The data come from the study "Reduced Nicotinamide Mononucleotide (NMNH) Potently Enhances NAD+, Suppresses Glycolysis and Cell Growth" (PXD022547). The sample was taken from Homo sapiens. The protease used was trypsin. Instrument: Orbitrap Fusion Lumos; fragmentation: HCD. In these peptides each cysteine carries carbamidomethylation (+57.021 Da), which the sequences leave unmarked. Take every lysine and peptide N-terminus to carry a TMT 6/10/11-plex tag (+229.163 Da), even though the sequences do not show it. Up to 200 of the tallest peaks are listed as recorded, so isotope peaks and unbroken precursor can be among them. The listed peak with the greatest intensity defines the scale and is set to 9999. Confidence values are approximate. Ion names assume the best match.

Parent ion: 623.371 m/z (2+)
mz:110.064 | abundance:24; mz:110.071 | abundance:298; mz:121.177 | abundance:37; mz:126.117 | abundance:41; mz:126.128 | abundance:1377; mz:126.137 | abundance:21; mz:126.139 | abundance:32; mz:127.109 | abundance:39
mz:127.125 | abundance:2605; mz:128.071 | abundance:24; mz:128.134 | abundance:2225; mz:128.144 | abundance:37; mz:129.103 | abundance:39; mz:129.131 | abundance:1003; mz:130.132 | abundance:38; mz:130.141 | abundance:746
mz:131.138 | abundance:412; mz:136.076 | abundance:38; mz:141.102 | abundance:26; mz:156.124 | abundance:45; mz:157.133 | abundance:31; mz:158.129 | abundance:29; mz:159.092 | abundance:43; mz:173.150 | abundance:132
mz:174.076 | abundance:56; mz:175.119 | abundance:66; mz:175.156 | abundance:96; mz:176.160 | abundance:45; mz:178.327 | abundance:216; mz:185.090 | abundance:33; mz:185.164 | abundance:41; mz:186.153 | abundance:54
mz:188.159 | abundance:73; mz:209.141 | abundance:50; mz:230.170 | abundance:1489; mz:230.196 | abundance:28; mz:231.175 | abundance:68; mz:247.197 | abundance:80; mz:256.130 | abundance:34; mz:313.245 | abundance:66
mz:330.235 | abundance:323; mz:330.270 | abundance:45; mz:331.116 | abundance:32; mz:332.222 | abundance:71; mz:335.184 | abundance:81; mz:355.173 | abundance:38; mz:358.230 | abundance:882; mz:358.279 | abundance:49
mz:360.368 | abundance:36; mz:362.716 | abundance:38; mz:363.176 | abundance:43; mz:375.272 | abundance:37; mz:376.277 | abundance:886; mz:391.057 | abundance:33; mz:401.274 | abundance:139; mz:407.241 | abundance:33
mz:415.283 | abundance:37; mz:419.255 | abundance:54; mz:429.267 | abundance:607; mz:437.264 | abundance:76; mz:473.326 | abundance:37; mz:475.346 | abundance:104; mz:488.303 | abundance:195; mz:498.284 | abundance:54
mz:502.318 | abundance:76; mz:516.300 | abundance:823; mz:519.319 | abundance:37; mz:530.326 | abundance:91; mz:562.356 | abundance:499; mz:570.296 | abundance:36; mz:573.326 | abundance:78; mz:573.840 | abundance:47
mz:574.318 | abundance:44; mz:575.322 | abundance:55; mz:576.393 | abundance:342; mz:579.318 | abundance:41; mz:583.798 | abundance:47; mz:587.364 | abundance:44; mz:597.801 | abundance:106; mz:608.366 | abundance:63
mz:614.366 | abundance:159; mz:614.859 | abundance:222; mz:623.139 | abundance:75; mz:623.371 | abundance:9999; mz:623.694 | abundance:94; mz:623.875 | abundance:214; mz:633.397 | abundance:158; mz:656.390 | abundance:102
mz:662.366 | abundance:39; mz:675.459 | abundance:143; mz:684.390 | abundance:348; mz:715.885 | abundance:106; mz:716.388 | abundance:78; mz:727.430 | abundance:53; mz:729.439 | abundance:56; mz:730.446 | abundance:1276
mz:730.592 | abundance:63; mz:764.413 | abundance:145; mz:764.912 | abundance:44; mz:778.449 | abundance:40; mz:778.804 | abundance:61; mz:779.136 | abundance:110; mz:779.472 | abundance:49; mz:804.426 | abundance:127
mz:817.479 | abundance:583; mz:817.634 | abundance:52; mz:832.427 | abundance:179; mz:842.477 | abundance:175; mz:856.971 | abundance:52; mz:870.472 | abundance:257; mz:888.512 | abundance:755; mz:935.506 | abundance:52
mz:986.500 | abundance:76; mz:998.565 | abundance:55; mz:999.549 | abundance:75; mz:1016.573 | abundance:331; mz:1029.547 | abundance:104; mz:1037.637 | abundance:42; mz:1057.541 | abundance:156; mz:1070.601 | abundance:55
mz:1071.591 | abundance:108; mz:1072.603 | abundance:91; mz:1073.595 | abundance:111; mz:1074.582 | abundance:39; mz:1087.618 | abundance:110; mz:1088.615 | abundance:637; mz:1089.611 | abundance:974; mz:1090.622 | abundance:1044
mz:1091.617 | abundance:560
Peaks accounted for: 376.277 is y1, 562.356 is y2, 633.397 is y3, 730.446 is y4, 817.479 is y5, 888.512 is y6, 358.230 is b1, 429.267 is b2, 516.300 is b3, 684.390 is b5, 870.472 is b6, 498.284 is b3-H2O, 330.235 is a1, 401.274 is a2, 488.303 is a3, 656.390 is a5, 842.477 is a6, 614.366 is prec-H2O²⁺, 614.859 is prec-NH3²⁺, 623.371 is prec²⁺, 256.130 is internal ASP, 159.092 is immonium W, 230.170 is cleaved tag, 126.117 is tag reporter, 126.128 is tag reporter, 126.137 is tag reporter, 127.125 is tag reporter, 128.134 is tag reporter, 129.131 is tag reporter, 130.132 is tag reporter, 130.141 is tag reporter, 131.138 is tag reporter, 231.175 is cleaved tag 13C, 623.875 is prec²⁺ 13C
Interpretation: QASPAWK
Conf.: 99%
Molecular formula: C52[13C]8H94N12[15N]2O14
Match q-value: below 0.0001
Source protein: Male-enhanced antigen 1 (MEA1, Q16626)
Protein positions: 179-185
Observed mass: 1244.727 Da
Residues whose order the peaks leave open: none